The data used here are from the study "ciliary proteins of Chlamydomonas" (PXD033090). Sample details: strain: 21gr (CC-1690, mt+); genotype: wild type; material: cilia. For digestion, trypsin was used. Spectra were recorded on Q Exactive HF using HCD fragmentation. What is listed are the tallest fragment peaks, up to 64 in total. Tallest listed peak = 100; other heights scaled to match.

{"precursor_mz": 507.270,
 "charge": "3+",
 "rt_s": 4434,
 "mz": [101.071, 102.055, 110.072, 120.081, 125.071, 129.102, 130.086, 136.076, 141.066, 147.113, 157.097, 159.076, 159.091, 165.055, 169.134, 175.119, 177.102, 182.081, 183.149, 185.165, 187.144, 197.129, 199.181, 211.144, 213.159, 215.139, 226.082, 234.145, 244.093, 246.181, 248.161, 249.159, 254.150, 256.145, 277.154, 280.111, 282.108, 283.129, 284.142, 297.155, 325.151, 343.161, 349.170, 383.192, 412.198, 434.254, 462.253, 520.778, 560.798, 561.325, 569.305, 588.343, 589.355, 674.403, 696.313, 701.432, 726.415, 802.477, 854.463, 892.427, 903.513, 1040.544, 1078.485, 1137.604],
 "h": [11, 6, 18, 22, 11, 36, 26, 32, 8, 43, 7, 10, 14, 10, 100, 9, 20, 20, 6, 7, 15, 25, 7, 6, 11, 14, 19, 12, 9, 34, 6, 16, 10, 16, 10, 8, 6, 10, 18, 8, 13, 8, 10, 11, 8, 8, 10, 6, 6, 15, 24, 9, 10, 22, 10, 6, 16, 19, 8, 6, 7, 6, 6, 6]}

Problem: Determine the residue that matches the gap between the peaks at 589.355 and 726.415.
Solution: The difference is 137.060, which corresponds to histidine (H), residue mass 137.059.

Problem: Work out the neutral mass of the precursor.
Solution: By the relation M = (m/z − 1.00728) × 3, M is 1518.788 Da.

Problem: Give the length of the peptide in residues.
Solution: It contains 13 residues.

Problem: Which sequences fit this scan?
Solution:
* PVGEPWQHTLEVK	almost certain

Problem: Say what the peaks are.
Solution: 147.113 = y1; 246.181 = y2; 589.355 = y5; 726.415 = y6; 1040.544 = y8; 520.778 = y8(2+); 1137.604 = y9; 569.305 = y9(2+); 197.129 = b2; 254.150 = b3; 383.192 = b4; 129.102 = y1-H2O; 130.086 = y1-NH3; 560.798 = y9-NH3(2+); 169.134 = a2; 412.198 = int PWQ; 101.071 = immonium Q; 102.055 = immonium E; 110.072 = immonium H; 159.091 = immonium W

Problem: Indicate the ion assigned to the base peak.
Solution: m/z 169.134 is a2: the first 2 residues (PV), charge 1+, minus CO.

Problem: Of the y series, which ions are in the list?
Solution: y1, y2, y5, y6, y8 and y9.

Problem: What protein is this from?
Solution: Intraflagellar transport protein 80 (CHLRE_03g204150v5, A5Z0S9), residues 451 to 463.